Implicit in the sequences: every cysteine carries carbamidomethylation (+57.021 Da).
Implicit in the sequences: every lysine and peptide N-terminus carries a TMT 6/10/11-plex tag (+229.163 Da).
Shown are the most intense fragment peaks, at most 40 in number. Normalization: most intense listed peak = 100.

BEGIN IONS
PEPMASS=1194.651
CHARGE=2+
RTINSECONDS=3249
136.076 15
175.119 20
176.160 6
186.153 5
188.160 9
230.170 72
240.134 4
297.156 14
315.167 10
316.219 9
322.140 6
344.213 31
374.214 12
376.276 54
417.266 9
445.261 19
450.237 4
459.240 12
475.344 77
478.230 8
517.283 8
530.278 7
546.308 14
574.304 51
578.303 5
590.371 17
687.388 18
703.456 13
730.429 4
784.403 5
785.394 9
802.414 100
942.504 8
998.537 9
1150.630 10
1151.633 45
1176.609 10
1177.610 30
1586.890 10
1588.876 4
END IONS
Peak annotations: 376.276 [y1 +K]; 475.344 [y2 +V]; 590.371 [y3 +D]; 703.456 [y4 +L]; 1586.890 [y12]; 344.213 [b1 +N]; 445.261 [b2 +T]; 574.304 [b3 +E]; 687.388 [b4 +L]; 802.414 [b5 +D]; 998.537 [b7 +PV]; 784.403 [b5-H2O]; 785.394 [b5-NH3]; 316.219 [a1]; 417.266 [a2]; 546.308 [a3]; 230.170 [tag ion]
Potential peptides:
- NTELDPVTTEEQVLDVK (very strong)
PTMs: only the fixed ones | Calculated monoisotopic mass: 2387.2837 Da | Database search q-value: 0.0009 | Source protein: Mitofusin-2 (Mfn2, Q80U63) | Protein positions: 63-79 | Residues the ladder does not order: P6-V7, T8-V13

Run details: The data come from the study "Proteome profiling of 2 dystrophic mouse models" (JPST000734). The origin of the sample is Mus musculus. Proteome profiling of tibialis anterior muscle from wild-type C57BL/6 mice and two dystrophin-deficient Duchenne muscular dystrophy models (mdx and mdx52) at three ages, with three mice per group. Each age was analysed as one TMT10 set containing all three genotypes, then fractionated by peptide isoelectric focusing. Experimental condition: strain: C57BL/6 background; material: tibialis anterior muscle; health: mixed: healthy and Duchenne muscular dystrophy models; multiplexed genotypes: wild type, mdx, mdx52 (3 mice each); fraction: IEF fraction 08. Protein cleavage by trypsin. Instrument: Q Exactive; fragmentation: HCD.